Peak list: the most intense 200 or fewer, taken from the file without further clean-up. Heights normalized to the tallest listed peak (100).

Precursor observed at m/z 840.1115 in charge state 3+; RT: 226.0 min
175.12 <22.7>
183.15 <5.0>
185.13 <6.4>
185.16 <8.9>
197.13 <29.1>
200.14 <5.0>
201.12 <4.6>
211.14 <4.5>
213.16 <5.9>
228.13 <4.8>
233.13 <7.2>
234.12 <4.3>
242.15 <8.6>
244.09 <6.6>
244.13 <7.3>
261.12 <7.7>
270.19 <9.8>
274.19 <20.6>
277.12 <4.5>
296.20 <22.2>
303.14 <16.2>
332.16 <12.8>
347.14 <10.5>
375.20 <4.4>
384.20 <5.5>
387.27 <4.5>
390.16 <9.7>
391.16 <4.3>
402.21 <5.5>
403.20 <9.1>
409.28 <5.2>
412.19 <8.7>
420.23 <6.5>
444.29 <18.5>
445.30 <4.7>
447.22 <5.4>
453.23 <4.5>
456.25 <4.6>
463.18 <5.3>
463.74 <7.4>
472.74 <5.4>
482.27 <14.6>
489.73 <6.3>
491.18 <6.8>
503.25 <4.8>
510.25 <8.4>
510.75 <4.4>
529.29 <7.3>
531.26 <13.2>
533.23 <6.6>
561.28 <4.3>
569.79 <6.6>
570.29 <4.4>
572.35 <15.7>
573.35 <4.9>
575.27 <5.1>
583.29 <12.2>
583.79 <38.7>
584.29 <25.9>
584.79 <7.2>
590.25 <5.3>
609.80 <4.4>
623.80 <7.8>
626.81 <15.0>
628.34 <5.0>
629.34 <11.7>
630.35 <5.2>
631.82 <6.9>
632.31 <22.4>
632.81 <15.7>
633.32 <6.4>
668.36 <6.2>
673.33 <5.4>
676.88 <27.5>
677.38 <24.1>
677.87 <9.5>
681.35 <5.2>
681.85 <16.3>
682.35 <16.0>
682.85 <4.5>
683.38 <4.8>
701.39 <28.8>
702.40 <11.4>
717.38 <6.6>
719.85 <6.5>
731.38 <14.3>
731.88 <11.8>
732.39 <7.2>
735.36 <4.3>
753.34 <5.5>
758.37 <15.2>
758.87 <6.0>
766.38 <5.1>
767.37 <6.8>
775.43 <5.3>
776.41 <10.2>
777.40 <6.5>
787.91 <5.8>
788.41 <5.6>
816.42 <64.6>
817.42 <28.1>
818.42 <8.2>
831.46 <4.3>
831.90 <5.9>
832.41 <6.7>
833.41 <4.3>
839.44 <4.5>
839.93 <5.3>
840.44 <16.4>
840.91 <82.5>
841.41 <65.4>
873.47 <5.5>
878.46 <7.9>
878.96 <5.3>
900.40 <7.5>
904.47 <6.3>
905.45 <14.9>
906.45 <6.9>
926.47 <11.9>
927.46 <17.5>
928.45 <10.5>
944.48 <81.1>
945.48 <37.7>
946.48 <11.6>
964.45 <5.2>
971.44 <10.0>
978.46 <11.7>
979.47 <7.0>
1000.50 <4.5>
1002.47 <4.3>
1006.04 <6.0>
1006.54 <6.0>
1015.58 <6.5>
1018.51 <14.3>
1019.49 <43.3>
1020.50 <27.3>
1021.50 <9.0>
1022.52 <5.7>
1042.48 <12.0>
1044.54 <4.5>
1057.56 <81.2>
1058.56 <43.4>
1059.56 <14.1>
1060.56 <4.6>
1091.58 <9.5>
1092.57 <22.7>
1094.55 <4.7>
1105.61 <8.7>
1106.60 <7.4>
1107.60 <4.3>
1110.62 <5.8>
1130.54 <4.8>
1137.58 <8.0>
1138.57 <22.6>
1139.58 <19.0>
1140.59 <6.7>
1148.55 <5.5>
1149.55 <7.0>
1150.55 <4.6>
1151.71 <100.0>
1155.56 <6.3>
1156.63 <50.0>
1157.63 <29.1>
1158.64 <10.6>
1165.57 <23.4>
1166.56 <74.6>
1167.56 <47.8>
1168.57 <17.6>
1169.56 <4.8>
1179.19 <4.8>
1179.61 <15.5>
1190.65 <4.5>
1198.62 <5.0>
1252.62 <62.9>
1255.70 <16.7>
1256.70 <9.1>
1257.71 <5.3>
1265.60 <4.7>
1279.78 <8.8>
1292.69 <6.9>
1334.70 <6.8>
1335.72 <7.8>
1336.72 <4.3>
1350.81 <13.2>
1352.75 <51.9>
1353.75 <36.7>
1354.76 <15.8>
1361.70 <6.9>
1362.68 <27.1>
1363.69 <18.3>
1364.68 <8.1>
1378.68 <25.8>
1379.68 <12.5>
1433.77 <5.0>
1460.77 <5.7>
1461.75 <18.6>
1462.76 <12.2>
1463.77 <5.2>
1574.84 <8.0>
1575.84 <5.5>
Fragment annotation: 175.12 y1; 274.19 y2; 387.27 y3; 444.29 y4; 572.35 y5; 701.39 y6; 816.42 y7; 944.48 y8; 472.74 y8^2+; 1057.56 y9; 529.29 y9^2+; 1156.63 y10; 1255.70 y11; 1352.75 y12; 676.88 y12^2+; 270.19 b2; 482.27 b4; 629.34 b5; 776.41 b6; 905.45 b7; 453.23 b7^2+; 1019.49 b8; 510.25 b8^2+; 1166.56 b9; 583.79 b9^2+; 632.31 b10^2+; 1362.68 b11; 681.85 b11^2+; 1461.75 b12; 731.38 b12^2+; 1574.84 b13; 683.38 y6-H2O; 926.47 y8-H2O; 927.46 y8-NH3; 463.74 y8-H2O^2+; 1335.72 y12-NH3; 668.36 y12-NH3^2+; 233.13 b4-NH3^2+; 1002.47 b8-NH3; 1148.55 b9-H2O; 575.27 b9-NH3^2+; 623.80 b10-NH3^2+; 673.33 b11-NH3^2+; 1138.57 a9; 1433.77 a12; 183.15 int. LP-CO; 185.16 int. VL-CO; 197.13 int. PV; 211.14 int. LP; 213.16 int. VL; 242.15 int. LQ; 244.09 int. EN; 277.12 int. FE; 296.20 int. PVV; 391.16 int. FEN; 409.28 int. PVVL; 456.25 int. VLQD; 445.30 y4 iso1; 510.75 b8^2+ iso1; 573.35 y5 iso1; 584.29 b9^2+ iso1; 584.79 b9^2+ iso2; 630.35 b5 iso1; 632.81 b10^2+ iso1; 633.32 b10^2+ iso2; 677.38 y12^2+ iso1; 677.87 y12^2+ iso2; 682.35 b11^2+ iso1; 682.85 b11^2+ iso2; 702.40 y6 iso1; 731.88 b12^2+ iso1; 732.39 b12^2+ iso2; 817.42 y7 iso1; 818.42 y7 iso2; 906.45 b7 iso1; 928.45 y8-NH3 iso1; 945.48 y8 iso1; 946.48 y8 iso2; 1020.50 b8 iso1; 1021.50 b8 iso2; 1058.56 y9 iso1; 1059.56 y9 iso2; 1060.56 y9 iso3; 1139.58 a9 iso1; 1140.59 a9 iso2; 1157.63 y10 iso1; 1158.64 y10 iso2; 1167.56 b9 iso1; 1168.57 b9 iso2; 1169.56 b9 iso3; 1256.70 y11 iso1; 1257.71 y11 iso2; 1336.72 y12-NH3 iso1; 1353.75 y12 iso1; 1354.76 y12 iso2; 1363.69 b11 iso1; 1364.68 b11 iso2; 1462.76 b12 iso1; 1575.84 b13 iso1
Putative IDs:
#1 RLPN(+0.98)FFENFPVVLQDEQGIVR (secure, 98%)
Mods: deamidation on N4
Calculated mass: 2517.3016 Da
Precursor error: +4.4 ppm
Share of listed intensity explained: 61%
Backbone bonds with an ion: 18 of 20
Measured neutral mass: 2517.313 Da
Stretches of unproven order: R1-L2, P3-N4

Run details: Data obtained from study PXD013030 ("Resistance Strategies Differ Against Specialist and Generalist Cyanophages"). Conditions of this sample: organism: Synechococcus; treatment: uninfected. Peptides were produced with trypsin as the protease. Acquisition: HCD on Q Exactive.